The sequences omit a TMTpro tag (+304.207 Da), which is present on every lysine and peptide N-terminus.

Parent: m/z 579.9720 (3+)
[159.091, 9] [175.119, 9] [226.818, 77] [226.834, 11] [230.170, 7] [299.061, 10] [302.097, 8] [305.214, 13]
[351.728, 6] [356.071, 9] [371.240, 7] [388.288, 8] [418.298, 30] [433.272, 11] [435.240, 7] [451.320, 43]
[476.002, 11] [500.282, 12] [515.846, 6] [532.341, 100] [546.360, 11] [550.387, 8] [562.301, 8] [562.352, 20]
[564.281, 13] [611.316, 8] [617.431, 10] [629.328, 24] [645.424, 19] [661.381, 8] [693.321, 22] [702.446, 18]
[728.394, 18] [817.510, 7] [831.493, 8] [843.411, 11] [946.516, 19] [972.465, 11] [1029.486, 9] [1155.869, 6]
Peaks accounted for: y1 = 175.12; int GED = 302.10; intact tag = 305.21; y3-CH4SO = 371.24; b1 = 418.30; y3 = 435.24; y4-CH4SO = 500.28; b2 = 532.34; y4 = 564.28; a3 = 617.43; y5-CH4SO = 629.33; b3 = 645.42; y5 = 693.32; b4 = 702.45; y6-CH4SO = 728.39; b5 = 831.49; b6 = 946.52; y8-CH4SO = 972.47; y9-CH4SO = 1029.49
Leading candidate: LNIGEDVEEM[+15.9949]LR [99%]
Modifications: oxidation on M10
Formula: C67[13C]7H125N17[15N]2O26S
Calculated mass: 1736.8939 Da
Mass error: +0.1 ppm
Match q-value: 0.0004
Neutral mass: 1736.894 Da

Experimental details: Peptides were generated by digestion with trypsin. MS used: Orbitrap Fusion Lumos.